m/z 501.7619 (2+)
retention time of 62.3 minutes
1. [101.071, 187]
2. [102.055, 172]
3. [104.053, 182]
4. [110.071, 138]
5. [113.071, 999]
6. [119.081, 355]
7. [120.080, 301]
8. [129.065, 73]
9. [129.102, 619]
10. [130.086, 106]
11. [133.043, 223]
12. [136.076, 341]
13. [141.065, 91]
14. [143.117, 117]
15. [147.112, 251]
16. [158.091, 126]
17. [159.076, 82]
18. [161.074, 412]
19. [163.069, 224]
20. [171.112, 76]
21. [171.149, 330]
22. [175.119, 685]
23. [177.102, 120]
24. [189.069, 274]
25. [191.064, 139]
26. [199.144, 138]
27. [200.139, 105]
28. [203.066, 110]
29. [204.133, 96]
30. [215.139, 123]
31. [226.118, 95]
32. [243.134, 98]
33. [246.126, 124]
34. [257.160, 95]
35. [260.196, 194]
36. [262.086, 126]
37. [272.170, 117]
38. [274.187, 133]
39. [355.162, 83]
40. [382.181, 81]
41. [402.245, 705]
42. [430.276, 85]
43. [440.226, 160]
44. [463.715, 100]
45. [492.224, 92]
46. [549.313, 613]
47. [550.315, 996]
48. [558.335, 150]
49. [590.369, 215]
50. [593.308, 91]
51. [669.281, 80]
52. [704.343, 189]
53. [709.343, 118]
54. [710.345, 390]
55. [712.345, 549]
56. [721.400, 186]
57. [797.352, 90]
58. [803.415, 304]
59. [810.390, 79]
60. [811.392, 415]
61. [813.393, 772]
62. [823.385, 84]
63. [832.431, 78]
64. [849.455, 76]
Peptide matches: {"SDEIQAALR": 0.90}
Modified residues: none; Formula: C41H71N13O16; Share of listed intensity explained: 13%; Bonds covered: 4 of 8; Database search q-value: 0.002; Protein: Large ribosomal subunit protein uL4 C-terminal domain-containing protein (DPMN_106586, A0A9D4QJX5); Neutral mass: 1001.509 Da; Order taken from the database: S1-D2, E3-I4, A6-L8
Peak assignments:
175.119 y1
430.276 y4
558.335 y5
203.066 b2
158.091 y1-NH3
810.390 b8-H2O
811.392 b8-NH3
101.071 imm(Q)
102.055 imm(E)

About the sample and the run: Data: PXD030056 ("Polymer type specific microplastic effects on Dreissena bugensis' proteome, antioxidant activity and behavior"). organism=Dreissena rostriformis bugensis. Sample details: material: digestive gland. The protein sample was treated with trypsin for digestion. Spectra were acquired on Q Exactive HF-X.